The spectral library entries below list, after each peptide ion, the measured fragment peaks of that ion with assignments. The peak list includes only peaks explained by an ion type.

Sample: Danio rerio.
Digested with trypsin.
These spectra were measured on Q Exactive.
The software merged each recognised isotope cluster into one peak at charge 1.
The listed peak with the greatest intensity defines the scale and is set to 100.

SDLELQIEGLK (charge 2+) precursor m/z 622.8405
* [800.49, 100] <y7>
* [929.53, 74] <y8>
* [243.13, 44] <LE internal>
* [203.07, 41] <b2>
* [317.22, 37] <y3>
* [687.40, 36] <y6>
* [147.11, 35] <y1>
* [559.35, 35] <y5>
* [316.15, 31] <b3>
* [446.26, 29] <y4>
* [129.10, 24] <y1-H2O>
* [215.14, 23] <LE-CO internal>
* [175.07, 19] <a2>
* [1042.61, 18] <y9>
* [670.38, 18] <y6-NH3>
* [445.19, 18] <b4>
* [201.12, 18] <DL-CO internal>
* [130.09, 16] <y1-NH3>
* [911.52, 15] <y8-H2O>
* [242.15, 10] <LQ internal>
* [101.07, 10] <Q immonium>
* [371.19, 10] <ELQ internal>
* [260.20, 9] <y2>
* [300.16, 9] <IEG internal>
* [102.06, 9] <E immonium>
* [229.12, 8] <DL internal>
* [669.40, 8] <y6-H2O>
* [225.12, 7] <LE-H2O internal>
* [353.18, 6] <ELQ-H2O internal>
* [358.16, 6] <DLE internal>
* [427.18, 6] <b4-H2O>
* [288.15, 5] <a3>
* [298.14, 5] <b3-H2O>
* [356.22, 4] <LEL internal>
* [558.27, 4] <b5>
* [187.07, 4] <EG internal>
* [214.15, 3] <LQ-CO internal>
Estimated probability: 0.99

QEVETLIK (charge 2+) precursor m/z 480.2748
* [147.11, 100] <y1>
* [603.37, 62] <y5>
* [130.09, 48] <y1-NH3>
* [474.33, 45] <y4>
* [129.10, 45] <y1-H2O>
* [260.20, 40] <y2>
* [702.44, 38] <y6>
* [682.34, 33] <b6-H2O>
* [201.12, 29] <EV-CO internal>
* [241.08, 24] <b2-NH3>
* [569.25, 23] <b5-H2O>
* [312.15, 23] <VET-H2O internal>
* [585.36, 20] <y5-H2O>
* [240.10, 20] <b2-H2O>
* [340.15, 18] <b3-NH3>
* [230.11, 17] <a2>
* [229.12, 16] <EV internal>
* [101.07, 15] <a1>
* [373.28, 14] <y3>
* [102.06, 14] <E immonium>
* [344.18, 12] <ETL internal>
* [468.21, 10] <b4-H2O>
* [330.17, 9] <VET internal>
* [795.43, 8] <b7-H2O>
* [215.14, 7] <TL internal>
* [258.11, 7] <b2>
* [351.72, 7] <y6 2+>
* [326.17, 6] <ETL-H2O internal>
* [187.14, 6] <TL-CO internal>
* [831.48, 6] <y7>
* [443.25, 6] <VETL internal>
* [242.19, 5] <y2-H2O>
* [339.17, 5] <b3-H2O>
* [813.47, 5] <y7-H2O>
Estimated probability: 0.99